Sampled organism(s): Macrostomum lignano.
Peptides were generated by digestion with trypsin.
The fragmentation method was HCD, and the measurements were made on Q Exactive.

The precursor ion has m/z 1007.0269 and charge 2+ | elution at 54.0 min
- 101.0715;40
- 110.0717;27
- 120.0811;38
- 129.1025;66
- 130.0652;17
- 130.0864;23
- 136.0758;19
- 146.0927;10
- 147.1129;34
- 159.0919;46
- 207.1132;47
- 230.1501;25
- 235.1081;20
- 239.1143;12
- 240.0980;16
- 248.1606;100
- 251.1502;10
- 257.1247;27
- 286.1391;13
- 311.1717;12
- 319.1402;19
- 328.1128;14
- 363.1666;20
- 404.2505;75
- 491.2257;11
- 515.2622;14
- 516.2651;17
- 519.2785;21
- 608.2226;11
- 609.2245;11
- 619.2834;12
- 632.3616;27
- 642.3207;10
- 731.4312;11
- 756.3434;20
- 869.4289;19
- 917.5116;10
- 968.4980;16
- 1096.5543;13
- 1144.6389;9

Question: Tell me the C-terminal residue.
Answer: Residue: lysine (K).

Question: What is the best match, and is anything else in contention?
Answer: SFQQQHLVQWVLDGVTK
Match probability: 0.99

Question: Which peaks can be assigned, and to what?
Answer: 101.07: imm. Q | 110.07: imm. H | 120.08: imm. F | 129.10: y1-H2O | 130.09: y1-NH3 | 147.11: y1 | 159.09: imm. W | 207.11: a2 | 230.15: y2-H2O | 235.11: b2 | 248.16: y2 | 251.15: int HL | 257.12: int QQ | 286.14: int LDG | 363.17: b3 | 404.25: y4 | 491.23: b4 | 519.28: y5 | 619.28: b5 | 632.36: y6 | 731.43: y7 | 756.34: b6 | 869.43: b7 | 917.51: y8 | 968.50: b8 | 1096.55: b9 | 1144.64: y10

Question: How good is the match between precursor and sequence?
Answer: Calculation gives m/z 1007.0313, hence an error of -4.3 ppm.

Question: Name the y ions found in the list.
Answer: y1, y2, y4, y5, y6, y7, y8 and y10.

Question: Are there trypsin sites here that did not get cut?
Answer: No missed sites.